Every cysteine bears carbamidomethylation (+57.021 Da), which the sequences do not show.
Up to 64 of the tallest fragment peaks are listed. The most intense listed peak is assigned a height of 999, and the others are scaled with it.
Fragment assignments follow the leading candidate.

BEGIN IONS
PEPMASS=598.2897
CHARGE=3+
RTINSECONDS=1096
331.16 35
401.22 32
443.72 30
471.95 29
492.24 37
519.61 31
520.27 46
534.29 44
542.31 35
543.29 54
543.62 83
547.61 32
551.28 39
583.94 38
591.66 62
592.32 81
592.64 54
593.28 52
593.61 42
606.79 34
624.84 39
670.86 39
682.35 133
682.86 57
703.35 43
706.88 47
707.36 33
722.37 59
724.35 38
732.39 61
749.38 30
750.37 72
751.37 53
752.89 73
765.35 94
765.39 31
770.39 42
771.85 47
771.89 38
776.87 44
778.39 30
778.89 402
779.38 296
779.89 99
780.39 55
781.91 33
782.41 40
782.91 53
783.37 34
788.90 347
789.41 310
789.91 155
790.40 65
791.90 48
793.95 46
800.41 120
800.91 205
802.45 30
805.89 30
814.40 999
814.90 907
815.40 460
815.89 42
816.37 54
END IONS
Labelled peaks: y6 = 551.28, y7 = 707.36, y14²⁺ = 682.35, y16²⁺ = 788.90, b3 = 331.16, b16²⁺ = 778.89, b17²⁺ = 814.40, b11²⁺ or b17³⁺ = 543.62, parent-H2O³⁺ = 592.32
Hits:
1. SENVDRGAGSIREAGGAF (prob. 99%)
Modifications: none
Molecular formula: C73H117N25O28
Monoisotopic mass: 1791.8500 Da
Precursor mass error: -1.5 ppm
Intensity explained: 32%
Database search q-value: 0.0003
Organism: Homo sapiens
Termini: one end was not made by the enzyme
Order taken from the database: S1-E2, D5-I11, E13-G16

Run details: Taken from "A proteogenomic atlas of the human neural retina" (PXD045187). This one is from Homo sapiens. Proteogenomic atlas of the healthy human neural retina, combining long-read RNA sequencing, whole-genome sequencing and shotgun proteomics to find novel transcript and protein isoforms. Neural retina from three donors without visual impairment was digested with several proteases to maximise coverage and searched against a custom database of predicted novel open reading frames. The sample: material: neural retina; clinical group: healthy (no visual impairment). The digestion used chymotrypsin. Instrument used: timsTOF Pro 2. Fragment tolerance: 0.5 m/z.